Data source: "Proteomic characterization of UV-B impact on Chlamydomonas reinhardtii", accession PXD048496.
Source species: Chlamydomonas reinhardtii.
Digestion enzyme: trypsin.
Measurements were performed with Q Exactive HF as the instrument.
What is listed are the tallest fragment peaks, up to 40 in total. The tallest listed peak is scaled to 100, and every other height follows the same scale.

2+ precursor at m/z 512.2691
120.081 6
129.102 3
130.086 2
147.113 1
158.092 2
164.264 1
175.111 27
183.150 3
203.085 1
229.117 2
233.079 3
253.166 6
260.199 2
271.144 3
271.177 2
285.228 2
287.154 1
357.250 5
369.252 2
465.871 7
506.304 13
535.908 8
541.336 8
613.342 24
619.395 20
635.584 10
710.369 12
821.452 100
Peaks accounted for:
  506.304 y4
  619.395 y5
  821.452 y7
  203.085 b2
  158.092 y1-NH3
  271.177 y2-NH3
  229.117 int. DL
  120.081 imm F
Candidate: AMSDLFALR
Reliability: probable, 90%
Mods: none; Calculated monoisotopic mass: 1022.5219 Da; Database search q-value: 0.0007; Protein match: Acyl-coenzyme A oxidase (CHLRE_05g232002v5, A0A2K3DRX6); Location: 604-612; Observed mass: 1022.524 Da; Order taken from the database: A1-M2, S3-D4, F6-R9